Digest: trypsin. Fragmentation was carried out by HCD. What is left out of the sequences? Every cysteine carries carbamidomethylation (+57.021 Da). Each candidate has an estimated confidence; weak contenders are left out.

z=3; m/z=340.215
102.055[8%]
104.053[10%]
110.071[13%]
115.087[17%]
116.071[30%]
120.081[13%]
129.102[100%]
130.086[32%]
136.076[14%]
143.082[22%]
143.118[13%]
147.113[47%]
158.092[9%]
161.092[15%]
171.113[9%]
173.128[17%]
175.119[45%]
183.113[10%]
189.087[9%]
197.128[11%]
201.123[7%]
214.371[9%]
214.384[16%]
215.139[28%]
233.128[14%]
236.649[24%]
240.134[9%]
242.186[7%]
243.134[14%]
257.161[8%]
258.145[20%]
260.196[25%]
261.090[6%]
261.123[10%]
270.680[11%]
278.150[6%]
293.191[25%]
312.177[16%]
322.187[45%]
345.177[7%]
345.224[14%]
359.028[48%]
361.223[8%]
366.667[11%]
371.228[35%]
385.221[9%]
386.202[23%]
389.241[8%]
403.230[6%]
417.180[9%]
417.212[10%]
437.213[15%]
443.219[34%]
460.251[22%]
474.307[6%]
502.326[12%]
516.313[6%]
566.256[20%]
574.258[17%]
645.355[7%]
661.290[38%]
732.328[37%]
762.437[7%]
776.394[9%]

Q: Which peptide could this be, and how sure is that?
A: {"KKPYLELK": "99%"}

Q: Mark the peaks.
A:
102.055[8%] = imm E
104.053[10%] = unassigned
110.071[13%] = unassigned
115.087[17%] = unassigned
116.071[30%] = unassigned
120.081[13%] = unassigned
129.102[100%] = b2^2+
130.086[32%] = y1-17
136.076[14%] = imm Y
143.082[22%] = unassigned
143.118[13%] = unassigned
147.113[47%] = y1
158.092[9%] = unassigned
161.092[15%] = unassigned
171.113[9%] = unassigned
173.128[17%] = unassigned
175.119[45%] = unassigned
183.113[10%] = unassigned
189.087[9%] = unassigned
197.128[11%] = unassigned
201.123[7%] = unassigned
214.371[9%] = unassigned
214.384[16%] = unassigned
215.139[28%] = unassigned
233.128[14%] = unassigned
236.649[24%] = unassigned
240.134[9%] = unassigned
242.186[7%] = y2-18
243.134[14%] = unassigned
257.161[8%] = unassigned
258.145[20%] = unassigned
260.196[25%] = y2
261.090[6%] = unassigned
261.123[10%] = unassigned
270.680[11%] = unassigned
278.150[6%] = unassigned
293.191[25%] = unassigned
312.177[16%] = unassigned
322.187[45%] = unassigned
345.177[7%] = unassigned
345.224[14%] = unassigned
359.028[48%] = unassigned
361.223[8%] = unassigned
366.667[11%] = unassigned
371.228[35%] = y3-18
385.221[9%] = unassigned
386.202[23%] = unassigned
389.241[8%] = y3
403.230[6%] = unassigned
417.180[9%] = unassigned
417.212[10%] = unassigned
437.213[15%] = unassigned
443.219[34%] = unassigned
460.251[22%] = unassigned
474.307[6%] = unassigned
502.326[12%] = y4
516.313[6%] = unassigned
566.256[20%] = unassigned
574.258[17%] = unassigned
645.355[7%] = unassigned
661.290[38%] = unassigned
732.328[37%] = unassigned
762.437[7%] = y6
776.394[9%] = unassigned

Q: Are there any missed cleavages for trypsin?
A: Missed sites: 1, after K1.

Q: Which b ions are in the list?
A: b2.

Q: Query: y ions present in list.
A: y1, y2, y3, y4 and y6.

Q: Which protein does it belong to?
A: Ubiquitin carboxyl-terminal hydrolase 4 (USP4, Q13107, Homo sapiens), residues 414 to 421.